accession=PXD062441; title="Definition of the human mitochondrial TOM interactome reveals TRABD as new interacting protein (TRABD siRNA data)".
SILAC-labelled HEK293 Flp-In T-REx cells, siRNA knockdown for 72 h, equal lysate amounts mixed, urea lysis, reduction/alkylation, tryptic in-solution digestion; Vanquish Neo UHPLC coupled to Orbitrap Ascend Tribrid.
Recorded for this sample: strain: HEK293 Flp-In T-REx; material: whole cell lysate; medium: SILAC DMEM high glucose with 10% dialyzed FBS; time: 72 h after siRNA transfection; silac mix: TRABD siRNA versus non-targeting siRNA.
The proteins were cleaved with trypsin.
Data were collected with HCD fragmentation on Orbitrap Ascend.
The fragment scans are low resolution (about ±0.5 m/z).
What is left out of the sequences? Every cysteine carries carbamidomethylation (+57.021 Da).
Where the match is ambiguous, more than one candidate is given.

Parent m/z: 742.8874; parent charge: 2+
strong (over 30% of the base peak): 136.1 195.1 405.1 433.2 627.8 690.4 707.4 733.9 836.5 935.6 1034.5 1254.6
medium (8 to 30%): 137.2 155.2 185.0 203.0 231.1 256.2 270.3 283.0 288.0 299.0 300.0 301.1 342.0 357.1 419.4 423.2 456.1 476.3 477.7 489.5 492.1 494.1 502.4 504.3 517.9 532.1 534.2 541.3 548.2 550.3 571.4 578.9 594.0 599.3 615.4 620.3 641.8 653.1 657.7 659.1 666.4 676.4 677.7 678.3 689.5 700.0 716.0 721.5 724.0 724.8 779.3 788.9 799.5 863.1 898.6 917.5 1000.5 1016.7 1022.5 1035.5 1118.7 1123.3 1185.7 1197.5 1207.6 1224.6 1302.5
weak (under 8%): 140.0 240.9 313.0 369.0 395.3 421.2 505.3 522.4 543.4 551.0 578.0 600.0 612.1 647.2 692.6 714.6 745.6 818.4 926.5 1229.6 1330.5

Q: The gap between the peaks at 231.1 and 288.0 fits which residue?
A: Peak-to-peak difference 56.9; matches glycine (G), residue mass 57.0.

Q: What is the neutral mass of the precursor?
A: M = (m/z − 1.00728) × 2 = 1483.760 Da.

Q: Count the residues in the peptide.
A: It contains 13 residues.

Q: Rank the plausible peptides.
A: ETGYVVER[+10.0083]PSTTK[+8.0142]
Reliability: 0.99

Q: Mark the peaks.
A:
136.1,immonium Y
155.2,y1
203.0,a2
231.1,b2
256.2,y2
288.0,b3
357.1,y3
423.2,a4
433.2,b4-H2O
517.9,y9 2+
522.4,a5
541.3,y5
550.3,b5
599.3,y10 2+
627.8,y11 2+
678.3,y12 2+
690.4,y6-NH3
707.4,y6
733.9,p-H2O 2+
818.4,y7-H2O
836.5,y7
917.5,y8-H2O
926.5,b8-H2O
935.6,y8
1034.5,y9
1035.5,y9 iso1
1197.5,y10
1229.6,b11
1254.6,y11

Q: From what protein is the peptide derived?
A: Bcl-2-associated transcription factor 1 (BCLAF1, Q9NYF8), residues 463 to 475.

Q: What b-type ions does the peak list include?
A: b2, b3, b5 and b11.